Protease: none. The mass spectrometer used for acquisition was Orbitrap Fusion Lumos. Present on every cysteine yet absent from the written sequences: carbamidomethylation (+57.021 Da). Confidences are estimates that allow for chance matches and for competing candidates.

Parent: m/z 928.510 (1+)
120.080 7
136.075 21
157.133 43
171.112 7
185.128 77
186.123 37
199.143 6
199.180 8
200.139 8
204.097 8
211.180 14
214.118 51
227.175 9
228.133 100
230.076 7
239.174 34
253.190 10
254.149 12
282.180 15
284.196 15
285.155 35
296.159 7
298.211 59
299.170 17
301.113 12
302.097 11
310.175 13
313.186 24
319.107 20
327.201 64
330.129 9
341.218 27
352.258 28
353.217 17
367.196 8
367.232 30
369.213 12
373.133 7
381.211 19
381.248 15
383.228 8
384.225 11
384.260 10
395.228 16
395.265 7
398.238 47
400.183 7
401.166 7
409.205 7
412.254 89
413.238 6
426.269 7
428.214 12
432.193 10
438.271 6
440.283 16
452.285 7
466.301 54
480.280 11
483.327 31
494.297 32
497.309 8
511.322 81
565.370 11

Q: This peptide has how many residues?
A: The peptide is 9 residues long.

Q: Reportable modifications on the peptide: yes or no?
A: None to report.

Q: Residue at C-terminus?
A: A, alanine.

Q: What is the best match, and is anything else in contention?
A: ALLNVVDNA, 0.98

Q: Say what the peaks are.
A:
* 157.133 = a2
* 185.128 = b2
* 204.097 = y2
* 298.211 = b3
* 301.113 = y3-H2O
* 313.186 = internal NVV
* 327.201 = internal LNV
* 341.218 = internal LLN
* 384.260 = a4
* 395.228 = b4-NH3
* 400.183 = y4-H2O
* 401.166 = y4-NH3
* 412.254 = b4
* 426.269 = internal LNVV
* 428.214 = internal NVVD
* 440.283 = internal LLNV
* 483.327 = a5
* 494.297 = b5-NH3
* 511.322 = b5